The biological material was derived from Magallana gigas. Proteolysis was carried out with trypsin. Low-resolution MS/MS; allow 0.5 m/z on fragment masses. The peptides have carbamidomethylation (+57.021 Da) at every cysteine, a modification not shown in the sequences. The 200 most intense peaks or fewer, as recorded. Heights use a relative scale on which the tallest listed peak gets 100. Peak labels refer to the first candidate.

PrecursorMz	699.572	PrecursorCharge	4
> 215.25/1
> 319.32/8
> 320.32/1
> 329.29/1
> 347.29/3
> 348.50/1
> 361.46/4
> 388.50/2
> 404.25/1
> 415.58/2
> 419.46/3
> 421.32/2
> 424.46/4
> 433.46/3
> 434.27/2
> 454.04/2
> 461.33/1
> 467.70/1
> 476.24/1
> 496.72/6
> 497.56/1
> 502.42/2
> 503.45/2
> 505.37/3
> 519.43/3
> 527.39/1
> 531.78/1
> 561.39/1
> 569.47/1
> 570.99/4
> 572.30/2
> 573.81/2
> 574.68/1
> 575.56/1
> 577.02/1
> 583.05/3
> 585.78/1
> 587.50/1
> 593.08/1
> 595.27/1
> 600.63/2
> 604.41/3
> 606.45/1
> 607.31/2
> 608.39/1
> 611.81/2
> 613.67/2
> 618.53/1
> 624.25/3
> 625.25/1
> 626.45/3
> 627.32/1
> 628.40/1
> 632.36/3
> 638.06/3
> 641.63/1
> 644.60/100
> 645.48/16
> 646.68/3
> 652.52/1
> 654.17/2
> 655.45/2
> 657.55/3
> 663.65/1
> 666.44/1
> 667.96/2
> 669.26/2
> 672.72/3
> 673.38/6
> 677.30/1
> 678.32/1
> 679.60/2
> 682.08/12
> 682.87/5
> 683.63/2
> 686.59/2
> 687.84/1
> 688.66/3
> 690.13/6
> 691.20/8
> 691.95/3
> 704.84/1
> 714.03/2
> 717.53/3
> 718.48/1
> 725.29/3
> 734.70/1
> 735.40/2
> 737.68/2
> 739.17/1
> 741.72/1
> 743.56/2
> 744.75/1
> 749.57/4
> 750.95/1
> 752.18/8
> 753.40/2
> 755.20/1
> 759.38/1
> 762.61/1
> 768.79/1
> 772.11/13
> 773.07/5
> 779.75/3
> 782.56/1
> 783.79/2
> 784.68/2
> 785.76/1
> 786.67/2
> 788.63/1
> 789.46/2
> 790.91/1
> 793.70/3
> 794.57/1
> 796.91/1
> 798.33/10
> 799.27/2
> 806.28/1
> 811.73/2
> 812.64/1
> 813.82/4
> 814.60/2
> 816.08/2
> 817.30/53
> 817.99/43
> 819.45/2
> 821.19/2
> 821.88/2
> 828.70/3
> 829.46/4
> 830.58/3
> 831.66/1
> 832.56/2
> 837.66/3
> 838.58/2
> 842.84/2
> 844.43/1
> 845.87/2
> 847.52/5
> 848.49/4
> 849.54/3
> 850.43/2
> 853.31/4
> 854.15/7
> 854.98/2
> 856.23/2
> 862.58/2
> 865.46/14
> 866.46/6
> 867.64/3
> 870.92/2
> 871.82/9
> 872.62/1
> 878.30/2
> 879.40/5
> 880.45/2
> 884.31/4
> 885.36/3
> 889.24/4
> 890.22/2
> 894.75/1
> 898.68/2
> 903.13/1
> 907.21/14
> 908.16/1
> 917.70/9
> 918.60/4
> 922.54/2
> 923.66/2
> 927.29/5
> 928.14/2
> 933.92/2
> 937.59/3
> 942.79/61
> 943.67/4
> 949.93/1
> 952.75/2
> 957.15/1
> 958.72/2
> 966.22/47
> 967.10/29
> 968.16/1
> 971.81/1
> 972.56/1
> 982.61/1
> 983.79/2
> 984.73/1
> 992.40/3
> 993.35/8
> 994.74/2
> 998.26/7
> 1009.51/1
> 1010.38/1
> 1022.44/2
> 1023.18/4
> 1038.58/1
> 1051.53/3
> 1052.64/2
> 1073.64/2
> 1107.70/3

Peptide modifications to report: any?
No, none.

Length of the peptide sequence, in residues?
24 residues long.

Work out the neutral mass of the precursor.
Taking the proton mass 1.00728 off the m/z and then multiplying by 4 gives 2794.259 Da.

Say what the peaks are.
632.36: y5
862.58: y7
772.11: y13(2+)
917.70: y16(2+)
966.22: y17(2+)
644.60: y17(3+)
682.08: y18(3+)
798.33: y21(3+)
817.30: y22(3+)
624.25: b5
865.46: b7
625.25: b5 13C
866.46: b7 13C

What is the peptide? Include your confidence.
#1 CWGGYKIPGAYGDTEMFTEEDIKK - 99%

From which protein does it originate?
Uncharacterized protein (A0A8W8KNR0), residues 114 to 137; the same sequence is also encoded elsewhere (other genes: 2).

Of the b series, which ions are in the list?
b5 and b7.

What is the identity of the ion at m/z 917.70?
Peak m/z 917.70 -> y16(2+): the last 16 residues (GAYGDTEMFTEEDIKK), charge 2+.